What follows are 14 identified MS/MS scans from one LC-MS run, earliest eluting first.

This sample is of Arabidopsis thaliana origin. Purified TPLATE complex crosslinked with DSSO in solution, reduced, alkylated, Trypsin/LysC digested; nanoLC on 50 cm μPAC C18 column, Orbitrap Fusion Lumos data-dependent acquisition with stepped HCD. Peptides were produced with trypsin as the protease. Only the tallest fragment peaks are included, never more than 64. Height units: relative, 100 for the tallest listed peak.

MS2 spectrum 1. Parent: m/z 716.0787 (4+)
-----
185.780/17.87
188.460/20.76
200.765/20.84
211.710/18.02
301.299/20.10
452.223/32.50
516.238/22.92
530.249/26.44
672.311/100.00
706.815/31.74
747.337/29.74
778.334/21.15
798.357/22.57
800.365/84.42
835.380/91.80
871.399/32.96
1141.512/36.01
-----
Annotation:
y5+	672.311
b16++	835.380
y6+	800.365
b10+	1141.512
y7+	871.399
y3+	452.223
b13++	706.815
b14-H2O++	747.337
b15-NH3++	798.357
Best match: SNSHYTSVHQPSSVTGYGTAQGYYNR
Conf.: 90%
Matched intensity: 73%; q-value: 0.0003

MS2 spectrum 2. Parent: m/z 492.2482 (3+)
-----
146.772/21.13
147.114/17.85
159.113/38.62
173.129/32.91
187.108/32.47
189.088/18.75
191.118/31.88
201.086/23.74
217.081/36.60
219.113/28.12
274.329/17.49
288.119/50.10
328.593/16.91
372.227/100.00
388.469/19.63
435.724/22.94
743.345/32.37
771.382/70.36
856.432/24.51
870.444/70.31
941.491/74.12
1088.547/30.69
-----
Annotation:
y4+	372.227
y9+	941.491
y7+	771.382
y8+	870.444
int SEA	288.119
a2+	159.113
int SE	217.081
b2+	187.108
int AF-CO	191.118
y10+	1088.547
int AF	219.113
int EA	201.086
y8++	435.724
int SE-CO	189.088
y1+	147.114
Best match: VSEAFAVDFHPGAK
Conf.: 99%
Matched intensity: 80%; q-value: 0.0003

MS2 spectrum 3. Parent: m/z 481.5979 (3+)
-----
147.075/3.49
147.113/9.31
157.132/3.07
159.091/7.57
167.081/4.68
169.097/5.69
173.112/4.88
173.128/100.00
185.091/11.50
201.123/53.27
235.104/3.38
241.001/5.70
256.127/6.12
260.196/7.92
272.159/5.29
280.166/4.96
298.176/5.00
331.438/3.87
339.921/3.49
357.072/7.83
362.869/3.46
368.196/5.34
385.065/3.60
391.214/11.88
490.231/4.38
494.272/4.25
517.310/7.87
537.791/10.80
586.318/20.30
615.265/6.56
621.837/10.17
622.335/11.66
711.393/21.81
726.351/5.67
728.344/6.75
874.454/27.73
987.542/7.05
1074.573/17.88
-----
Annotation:
a2+	173.128
b2+	201.123
y7+	874.454
y6+	711.393
y10++	586.318
y9+	1074.573
y10+++	391.214
y11++ isotope	622.335
int PS	185.091
y9++	537.791
y11++	621.837
y1+	147.113
y2+	260.196
y4+	517.310
immonium W	159.091
y8+	987.542
int APS	256.127
int AP	169.097
b3+	272.159
int PSI	298.176
int PSI-H2O	280.166
int PS-H2O	167.081
y8++	494.272
Best match: SLAPSIYGHAWIK
Conf.: 99%
Matched intensity: 84%; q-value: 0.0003

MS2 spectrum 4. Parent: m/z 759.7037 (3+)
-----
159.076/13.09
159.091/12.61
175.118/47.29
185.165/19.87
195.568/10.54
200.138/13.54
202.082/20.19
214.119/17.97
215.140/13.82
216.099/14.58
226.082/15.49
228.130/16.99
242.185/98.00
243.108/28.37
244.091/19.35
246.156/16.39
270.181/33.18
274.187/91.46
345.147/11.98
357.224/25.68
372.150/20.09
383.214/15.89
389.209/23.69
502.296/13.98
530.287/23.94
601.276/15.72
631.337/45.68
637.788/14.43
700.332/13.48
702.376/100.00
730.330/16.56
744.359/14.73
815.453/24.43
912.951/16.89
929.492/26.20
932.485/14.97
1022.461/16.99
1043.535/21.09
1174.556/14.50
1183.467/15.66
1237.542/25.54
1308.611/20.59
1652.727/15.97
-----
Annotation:
y6+	702.376
y2+	274.187
y1+	175.118
y5+	631.337
y8+	929.492
y7+	815.453
y3+	389.209
y9+	1043.535
b2+	202.082
b4-H2O+	372.150
y4+	502.296
int TL	215.140
int SA	159.076
Best match: SNSTLNGLDSSSANNLAELDVR
Conf.: 90%
Matched intensity: 43%; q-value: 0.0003

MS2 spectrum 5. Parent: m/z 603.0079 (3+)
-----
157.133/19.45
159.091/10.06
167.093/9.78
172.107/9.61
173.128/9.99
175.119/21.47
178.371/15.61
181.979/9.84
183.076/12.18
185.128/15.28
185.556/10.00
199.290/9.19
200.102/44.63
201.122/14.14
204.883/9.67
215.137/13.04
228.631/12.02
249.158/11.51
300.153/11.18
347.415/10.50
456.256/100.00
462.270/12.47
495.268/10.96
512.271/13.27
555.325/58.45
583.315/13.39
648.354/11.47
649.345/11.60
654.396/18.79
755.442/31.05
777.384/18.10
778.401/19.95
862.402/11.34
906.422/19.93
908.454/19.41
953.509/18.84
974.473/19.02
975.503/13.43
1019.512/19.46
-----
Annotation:
y4+	456.256
y5+	555.325
b2+	200.102
y7+	755.442
y1+	175.119
int IA-CO	157.133
b10+	953.509
y6+	654.396
int IA	185.128
int VT	201.122
b6+	583.315
b2-NH3+	183.076
y4++	228.631
int AEV	300.153
int VT-CO	173.128
a2+	172.107
Best match: AQIAQAVAAEVTVVPPSR
Conf.: 90%
Matched intensity: 57%; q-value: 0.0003

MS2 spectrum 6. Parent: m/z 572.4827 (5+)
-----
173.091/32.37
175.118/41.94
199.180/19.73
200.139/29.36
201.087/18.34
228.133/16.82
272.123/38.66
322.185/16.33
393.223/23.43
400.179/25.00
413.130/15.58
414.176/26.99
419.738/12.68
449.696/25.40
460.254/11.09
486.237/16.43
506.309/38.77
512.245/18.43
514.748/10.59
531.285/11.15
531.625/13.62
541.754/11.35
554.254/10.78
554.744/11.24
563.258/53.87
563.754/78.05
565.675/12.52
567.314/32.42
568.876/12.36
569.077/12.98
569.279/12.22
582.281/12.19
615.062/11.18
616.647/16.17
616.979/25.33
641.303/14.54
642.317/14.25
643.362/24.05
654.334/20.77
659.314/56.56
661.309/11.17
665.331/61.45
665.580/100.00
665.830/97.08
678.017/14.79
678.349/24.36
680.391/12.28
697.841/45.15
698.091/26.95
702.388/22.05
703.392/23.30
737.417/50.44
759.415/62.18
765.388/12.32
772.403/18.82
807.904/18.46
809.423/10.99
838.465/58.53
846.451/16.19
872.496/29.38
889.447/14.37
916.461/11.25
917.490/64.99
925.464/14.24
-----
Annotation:
y1+	175.118
y4+	506.309
a2+	173.091
b7++	414.176
b8++	449.696
y15+++ isotope	616.979
y17+++ isotope	678.349
y5+	643.362
y3+	393.223
y16+++	654.334
b2+	201.087
y5++	322.185
y15+++	616.647
y17+++	678.017
parent-NH3^5	569.077
parent-H2O^5	568.876
parent-NH3^5 isotope	569.279
b10++	541.754
Best match: AESDRMHALAC[Carbamidomethyl]IC[Carbamidomethyl]RTALC[Carbamidomethyl]VHLFAR
Conf.: 90%
Matched intensity: 23%; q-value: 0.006

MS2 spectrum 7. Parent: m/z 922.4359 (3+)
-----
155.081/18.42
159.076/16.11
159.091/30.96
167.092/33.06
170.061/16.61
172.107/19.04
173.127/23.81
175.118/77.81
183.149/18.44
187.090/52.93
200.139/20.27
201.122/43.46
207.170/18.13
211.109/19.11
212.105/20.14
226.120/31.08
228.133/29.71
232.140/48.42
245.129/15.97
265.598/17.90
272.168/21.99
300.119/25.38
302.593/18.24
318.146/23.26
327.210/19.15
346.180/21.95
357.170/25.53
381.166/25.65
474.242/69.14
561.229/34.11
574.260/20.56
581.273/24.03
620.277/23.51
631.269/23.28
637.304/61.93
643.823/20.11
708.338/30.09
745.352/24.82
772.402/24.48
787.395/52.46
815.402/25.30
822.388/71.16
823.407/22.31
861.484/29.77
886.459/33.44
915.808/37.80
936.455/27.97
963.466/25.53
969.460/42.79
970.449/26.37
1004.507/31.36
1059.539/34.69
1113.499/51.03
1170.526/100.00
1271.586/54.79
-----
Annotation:
y12+	1170.526
y1+	175.118
y8+	822.388
y5+	474.242
y6+	637.304
y13+	1271.586
y11+	1113.499
y2+	232.140
y9+	969.460
int PGYAGD	561.229
y7+	708.338
y6-NH3+	620.277
int YPG	318.146
y3+	346.180
Best match: GAYPGYAGDLLVDTTTGGSFNAYGANGR
Conf.: 90%
Matched intensity: 40%; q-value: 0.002

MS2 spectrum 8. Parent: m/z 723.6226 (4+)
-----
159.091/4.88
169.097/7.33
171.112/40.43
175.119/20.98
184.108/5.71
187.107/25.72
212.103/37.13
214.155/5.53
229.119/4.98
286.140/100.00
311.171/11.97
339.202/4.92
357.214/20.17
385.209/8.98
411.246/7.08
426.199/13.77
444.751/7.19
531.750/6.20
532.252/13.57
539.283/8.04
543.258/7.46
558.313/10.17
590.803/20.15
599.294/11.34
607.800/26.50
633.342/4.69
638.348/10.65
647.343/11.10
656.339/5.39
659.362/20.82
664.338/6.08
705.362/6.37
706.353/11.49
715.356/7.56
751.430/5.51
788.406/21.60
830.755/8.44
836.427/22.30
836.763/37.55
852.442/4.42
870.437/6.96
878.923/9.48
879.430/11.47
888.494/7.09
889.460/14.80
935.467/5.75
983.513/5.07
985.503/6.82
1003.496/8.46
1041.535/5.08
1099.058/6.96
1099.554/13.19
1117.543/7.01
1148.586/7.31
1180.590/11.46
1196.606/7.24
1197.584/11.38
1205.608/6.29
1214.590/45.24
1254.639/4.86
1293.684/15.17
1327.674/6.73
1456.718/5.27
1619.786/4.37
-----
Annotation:
b3+	286.140
y10+	1214.590
b2+	171.112
y21+++ isotope	836.763
int PN	212.103
y10++	607.800
y21+++	836.427
y6+	788.406
y1+	175.119
y5+	659.362
a4+	357.214
y7+	889.460
int DVPN	426.199
y18++ isotope	1099.554
int VPN	311.171
y14++ isotope	879.430
int PNVDLV	638.348
y4+	558.313
y14++	878.923
b4+	385.209
y8+	1003.496
int PNVDL	539.283
int IHYE	543.258
y19++	1148.586
y20-H2O++	1196.606
y3+	411.246
y9+	1117.543
y18++	1099.058
y11+	1327.674
y20++	1205.608
y11++	664.338
y15++	935.467
int PN-CO	184.108
y12+	1456.718
y17++	1041.535
int LD	229.119
y13+	1619.786
Best match: GLDVPNVDLVIHYELPNNTETFVHR
Conf.: 99%
Matched intensity: 72%; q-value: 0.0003

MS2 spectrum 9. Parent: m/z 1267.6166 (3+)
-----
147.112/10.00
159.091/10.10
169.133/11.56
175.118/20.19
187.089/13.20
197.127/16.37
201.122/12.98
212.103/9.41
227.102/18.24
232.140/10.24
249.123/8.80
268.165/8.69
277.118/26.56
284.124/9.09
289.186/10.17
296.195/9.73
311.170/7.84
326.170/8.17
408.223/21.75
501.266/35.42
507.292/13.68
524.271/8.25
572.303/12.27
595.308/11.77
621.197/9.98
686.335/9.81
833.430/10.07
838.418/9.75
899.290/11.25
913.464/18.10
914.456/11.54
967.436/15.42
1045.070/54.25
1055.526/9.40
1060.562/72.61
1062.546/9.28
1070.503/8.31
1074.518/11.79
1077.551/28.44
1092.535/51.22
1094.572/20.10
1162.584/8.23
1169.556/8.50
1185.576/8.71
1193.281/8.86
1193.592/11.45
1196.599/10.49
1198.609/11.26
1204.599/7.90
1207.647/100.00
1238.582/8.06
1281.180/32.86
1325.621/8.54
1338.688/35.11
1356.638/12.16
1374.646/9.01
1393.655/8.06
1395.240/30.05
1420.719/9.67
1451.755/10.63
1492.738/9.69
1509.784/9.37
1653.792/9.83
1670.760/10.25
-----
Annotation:
y24++	1207.647
y21++	1045.070
y5+	501.266
y26++	1338.688
y25++	1281.180
y27++	1395.240
y2-NH3+	201.122
y6+	572.303
y13+	1198.609
b8+	899.290
y3+	289.186
y1+	147.112
b6+	621.197
y7+	686.335
int APD	284.124
int PEV	326.170
int VPN	311.170
Best match: SDSDSEYDILDFPEVPNVLLRPTPGATSVNAPDAAK
Conf.: 90%
Matched intensity: 38%; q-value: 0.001

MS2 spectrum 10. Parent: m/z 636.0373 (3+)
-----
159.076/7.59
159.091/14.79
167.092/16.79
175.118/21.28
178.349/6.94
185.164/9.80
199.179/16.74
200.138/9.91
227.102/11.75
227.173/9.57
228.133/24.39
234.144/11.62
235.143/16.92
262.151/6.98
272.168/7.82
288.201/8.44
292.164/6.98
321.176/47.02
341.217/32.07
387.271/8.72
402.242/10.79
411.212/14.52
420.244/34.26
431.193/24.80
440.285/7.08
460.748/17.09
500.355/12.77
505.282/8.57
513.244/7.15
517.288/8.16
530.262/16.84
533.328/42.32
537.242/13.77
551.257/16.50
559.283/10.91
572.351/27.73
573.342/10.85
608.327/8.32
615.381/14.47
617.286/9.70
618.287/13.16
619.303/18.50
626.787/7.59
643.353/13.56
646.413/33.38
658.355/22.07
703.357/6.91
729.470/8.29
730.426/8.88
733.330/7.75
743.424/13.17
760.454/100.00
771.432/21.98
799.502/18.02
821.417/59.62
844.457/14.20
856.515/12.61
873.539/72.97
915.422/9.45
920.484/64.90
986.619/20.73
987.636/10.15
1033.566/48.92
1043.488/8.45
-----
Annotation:
y7+	760.454
y8+	873.539
b8+	920.484
b7+	821.417
b9+	1033.566
y3+	321.176
y5+	533.328
y4+	420.244
y6+	646.413
int LIN	341.217
int PFAD	431.193
int IN	228.133
y9+	986.619
b8++	460.748
a2+	235.143
int PFADV	530.262
int LI-CO	199.179
b7++	411.212
y7-NH3+	743.424
y8-NH3+	856.515
y2+	234.144
int IN-CO	200.138
int LI	227.173
b9++	517.288
int VLIN	440.285
int YK	292.164
Best match: VYKPFADVLINLLVSSK
Conf.: 99%
Matched intensity: 62%; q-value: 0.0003

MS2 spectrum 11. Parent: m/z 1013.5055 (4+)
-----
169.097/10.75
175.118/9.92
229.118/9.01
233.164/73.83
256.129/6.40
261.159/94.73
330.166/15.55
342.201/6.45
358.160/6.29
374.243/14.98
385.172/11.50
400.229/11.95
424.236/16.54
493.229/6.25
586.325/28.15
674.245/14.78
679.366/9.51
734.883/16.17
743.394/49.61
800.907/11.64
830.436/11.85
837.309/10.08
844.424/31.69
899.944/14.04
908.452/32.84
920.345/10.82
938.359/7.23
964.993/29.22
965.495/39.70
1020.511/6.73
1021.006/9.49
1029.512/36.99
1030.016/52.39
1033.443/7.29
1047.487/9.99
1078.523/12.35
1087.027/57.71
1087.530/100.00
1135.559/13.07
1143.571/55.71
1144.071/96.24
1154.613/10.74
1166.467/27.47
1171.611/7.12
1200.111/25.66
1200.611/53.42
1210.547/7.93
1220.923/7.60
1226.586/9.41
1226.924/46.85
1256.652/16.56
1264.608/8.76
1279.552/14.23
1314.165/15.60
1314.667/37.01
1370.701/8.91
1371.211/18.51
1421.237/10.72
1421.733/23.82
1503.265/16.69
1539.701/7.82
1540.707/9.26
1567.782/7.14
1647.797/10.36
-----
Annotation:
y18++ isotope	1087.530
y19++ isotope	1144.071
b2+	261.159
a2+	233.164
y18++	1087.027
y19++	1143.571
y20++ isotope	1200.611
y17++ isotope	1030.016
y12++	743.394
y16++ isotope	965.495
y22++ isotope	1314.667
y17++	1029.512
y15++	908.452
y14++	844.424
y16++	964.993
y10++	586.325
y20++	1200.111
y24++ isotope	1421.733
y23++ isotope	1371.211
y21++	1256.652
y7++	424.236
y12-NH3++	734.883
y22++	1314.165
int TLD	330.166
b3+	374.243
int PASEC[Carbamidomethyl]E	674.245
y15-NH3++	899.944
y18-NH3++	1078.523
y3+	400.229
y7-NH3+	830.436
y13++	800.907
int PASE	385.172
int PA	169.097
y10-NH3+	1154.613
y24++	1421.237
b9+	1047.487
y1+	175.118
y11++	679.366
y17-NH3++	1021.006
y31+++	1226.586
b13+ isotope	1540.707
int LD	229.118
y23++	1370.701
b10+	1210.547
b13+	1539.701
y17-H2O++	1020.511
int LDL	342.201
int PAS	256.129
int LDE	358.160
int YTLD	493.229
Best match: FLLPASEC[Carbamidomethyl]EYTLDLLLDELQSDQWPVQPGHRPQR
Conf.: 99%
Matched intensity: 87%; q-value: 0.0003

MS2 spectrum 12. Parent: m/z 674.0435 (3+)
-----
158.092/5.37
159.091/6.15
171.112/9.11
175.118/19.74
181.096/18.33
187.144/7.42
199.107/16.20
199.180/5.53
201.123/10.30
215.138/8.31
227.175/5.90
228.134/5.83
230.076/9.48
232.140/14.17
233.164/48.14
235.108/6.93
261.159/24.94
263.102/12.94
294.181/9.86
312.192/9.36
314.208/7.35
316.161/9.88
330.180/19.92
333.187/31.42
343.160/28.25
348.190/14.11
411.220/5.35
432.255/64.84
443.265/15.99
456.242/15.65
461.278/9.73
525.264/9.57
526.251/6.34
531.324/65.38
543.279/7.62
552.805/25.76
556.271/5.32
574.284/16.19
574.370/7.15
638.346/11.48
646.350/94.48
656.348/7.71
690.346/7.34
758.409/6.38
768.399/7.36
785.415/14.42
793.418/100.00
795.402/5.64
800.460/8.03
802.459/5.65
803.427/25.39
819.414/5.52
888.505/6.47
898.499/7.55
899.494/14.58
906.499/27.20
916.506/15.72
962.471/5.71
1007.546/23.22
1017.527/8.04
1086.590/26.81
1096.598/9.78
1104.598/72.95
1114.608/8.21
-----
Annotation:
y7+	793.418
y6+	646.350
y10+	1104.598
y5+	531.324
y4+	432.255
a2+	233.164
y3+	333.187
int IND	343.160
y8+	906.499
y10-H2O+	1086.590
y10++	552.805
b7+	803.427
b2+	261.159
y9+	1007.546
b3-H2O+	330.180
y1+	175.118
int PT-H2O	181.096
int PT	199.107
int PTLFD	574.284
b4-H2O+	443.265
b8+	916.506
int LIND	456.242
b7-H2O+	785.415
y2+	232.140
b3+	348.190
int FD	263.102
int SL	201.123
y3-NH3+	316.161
int LPT-H2O	294.181
b10-H2O+	1096.598
b4+	461.278
int ND	230.076
int LPT	312.192
int PT-CO	171.112
int TL	215.138
b10+	1114.608
b8-H2O+	898.499
int TL-CO	187.144
int SLI	314.208
int FS	235.108
int LI	227.175
int IN	228.134
int LI-CO	199.180
y1-NH3+	158.092
Best match: LFSLINDLPTLFDVVTGR
Conf.: 99%
Matched intensity: 87%; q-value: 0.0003; Protein match: PHD finger protein ALFIN-LIKE 2 (AL2, Q9SRM4); Protein's organism: Arabidopsis thaliana

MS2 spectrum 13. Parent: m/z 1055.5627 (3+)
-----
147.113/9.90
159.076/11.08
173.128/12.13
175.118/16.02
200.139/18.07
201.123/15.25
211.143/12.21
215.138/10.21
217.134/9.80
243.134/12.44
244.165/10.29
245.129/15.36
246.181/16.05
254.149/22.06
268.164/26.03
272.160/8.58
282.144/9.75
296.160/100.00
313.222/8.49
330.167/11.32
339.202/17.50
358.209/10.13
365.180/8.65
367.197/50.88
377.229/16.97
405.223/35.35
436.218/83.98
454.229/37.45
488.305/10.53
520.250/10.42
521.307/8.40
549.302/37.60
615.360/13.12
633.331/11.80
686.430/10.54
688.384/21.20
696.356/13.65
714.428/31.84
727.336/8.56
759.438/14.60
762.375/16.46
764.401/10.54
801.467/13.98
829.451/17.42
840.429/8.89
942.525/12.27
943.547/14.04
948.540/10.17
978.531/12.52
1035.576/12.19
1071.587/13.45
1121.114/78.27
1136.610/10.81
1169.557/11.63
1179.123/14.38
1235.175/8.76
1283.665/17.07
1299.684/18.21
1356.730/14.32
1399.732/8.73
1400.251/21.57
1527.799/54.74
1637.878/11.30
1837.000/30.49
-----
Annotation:
b3+	296.160
b5-H2O+	436.218
y20++	1121.114
y13+	1527.799
b4+	367.197
b6-H2O+	549.302
b5+	454.229
int PGLH	405.223
y16+	1837.000
a3+	268.164
int LAS-H2O	254.149
y6+	688.384
y23++	1299.684
a4+	339.202
y11+	1283.665
y2+	246.181
int PF	245.129
int SL	201.123
y7+	801.467
b7+	696.356
int PGLHPL	615.360
y17-H2O++	978.531
int LE	243.134
int PL	211.143
y9+	1035.576
int SL-CO	173.128
y11-H2O++	633.331
int SLE	330.167
b16+	1637.878
int AS	159.076
y10+	1136.610
y13++	764.401
y4+	488.305
int LE-CO	215.138
y8+	948.540
y1+	147.113
int PF-CO	217.134
y22++	1235.175
y25++	1399.732
int LAS	272.160
Best match: [Gln->pyro-Glu]-QALASLEIDPGLHPLVPFFTSFIAEEIVK
Conf.: 90%
Matched intensity: 74%; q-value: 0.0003

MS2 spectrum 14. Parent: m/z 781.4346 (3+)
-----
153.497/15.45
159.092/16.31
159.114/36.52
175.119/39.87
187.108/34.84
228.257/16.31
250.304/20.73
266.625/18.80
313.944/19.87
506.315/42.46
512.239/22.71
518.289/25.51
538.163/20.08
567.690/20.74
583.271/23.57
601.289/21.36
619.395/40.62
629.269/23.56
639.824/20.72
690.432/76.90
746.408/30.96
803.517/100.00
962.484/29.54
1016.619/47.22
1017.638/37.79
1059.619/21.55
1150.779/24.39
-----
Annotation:
y7+	803.517
y6+	690.432
y9+	1016.619
y4+	506.315
y5+	619.395
y1+	175.119
a2+	159.114
b2+	187.108
b6-H2O+	583.271
b5-H2O+	512.239
b6+	601.289
Best match: SVDDLAVDILDAVNVLALFIAR
Conf.: 90%
Matched intensity: 57%; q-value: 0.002